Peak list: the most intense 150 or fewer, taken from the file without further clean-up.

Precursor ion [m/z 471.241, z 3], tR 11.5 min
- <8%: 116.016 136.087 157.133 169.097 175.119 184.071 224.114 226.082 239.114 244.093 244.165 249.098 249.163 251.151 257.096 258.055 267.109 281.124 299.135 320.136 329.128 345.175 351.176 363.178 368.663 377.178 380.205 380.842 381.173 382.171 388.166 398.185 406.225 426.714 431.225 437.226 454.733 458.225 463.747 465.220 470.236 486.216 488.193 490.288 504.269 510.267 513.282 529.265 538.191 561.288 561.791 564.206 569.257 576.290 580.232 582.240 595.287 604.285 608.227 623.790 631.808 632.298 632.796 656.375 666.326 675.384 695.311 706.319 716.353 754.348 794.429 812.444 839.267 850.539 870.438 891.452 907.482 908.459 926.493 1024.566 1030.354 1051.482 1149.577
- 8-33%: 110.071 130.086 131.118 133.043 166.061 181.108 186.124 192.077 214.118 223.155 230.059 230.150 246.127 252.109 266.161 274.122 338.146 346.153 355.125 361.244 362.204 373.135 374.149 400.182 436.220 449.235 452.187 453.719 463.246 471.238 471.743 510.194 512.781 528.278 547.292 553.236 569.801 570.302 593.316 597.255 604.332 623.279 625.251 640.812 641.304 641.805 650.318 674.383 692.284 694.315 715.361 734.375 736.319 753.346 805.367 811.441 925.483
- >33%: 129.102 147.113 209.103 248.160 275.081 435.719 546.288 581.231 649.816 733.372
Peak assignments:
147.113 → y1 +K
248.160 → y2 +T
362.204 → y3 +N
449.235 → y4 +S
546.288 → y5 +P
674.383 → y6 +K
811.441 → y7 +H
406.225 → y7^2+
925.483 → y8 +N
463.246 → y8^2+
512.781 → y9^2+ +V
569.801 → y10^2+ +N
380.205 → y10^3+
649.816 → y11^2+ +C(cam)
274.122 → b2 +IC(cam)
388.166 → b3 +N
129.102 → y1-H2O
130.086 → y1-NH3
230.150 → y2-H2O
345.175 → y3-NH3
431.225 → y4-H2O
528.278 → y5-H2O
529.265 → y5-NH3
656.375 → y6-H2O
907.482 → y8-H2O
908.459 → y8-NH3
454.733 → y8-NH3^2+
504.269 → y9-NH3^2+
561.288 → y10-NH3^2+
640.812 → y11-H2O^2+
641.304 → y11-NH3^2+
246.127 → a2
471.238 → precursor^3+
281.124 → internal-PSN-H2O
299.135 → internal-PSN
351.176 → internal-VNH
374.149 → internal-C(cam)NV
400.182 → internal-PSNT
465.220 → internal-NVNH
488.193 → internal-C(cam)NVN
110.071 → Imm-H
133.043 → Imm-C(cam)
249.163 → y2 isotope
463.747 → y8^2+ isotope
513.282 → y9^2+ isotope
547.292 → y5 isotope
561.791 → y10-NH3^2+ isotope
570.302 → y10^2+ isotope
641.805 → y11-NH3^2+ isotope
650.318 → y11^2+ isotope
675.384 → y6 isotope
812.444 → y7 isotope
926.493 → y8 isotope
Peptide matches:
  IC(cam)NVNHKPSNTK 0.99
PTMs: carbamidomethylation on C2
Calculated mass: 1410.7038 Da
Precursor neutral mass: 1410.701 Da
Residues the ladder does not order: none

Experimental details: The sample under study is from Homo sapiens. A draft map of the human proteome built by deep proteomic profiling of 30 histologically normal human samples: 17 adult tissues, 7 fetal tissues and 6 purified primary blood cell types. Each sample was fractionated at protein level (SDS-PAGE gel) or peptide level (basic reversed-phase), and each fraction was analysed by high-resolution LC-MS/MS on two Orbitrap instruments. Conditions of this sample: clinical group: histologically normal; time: adult; material: urinary bladder; extract: SDS-PAGE gel protein fractionation; method: gel fractionation, LTQ Orbitrap Elite; fraction: 15. The peptide ions were fragmented by HCD.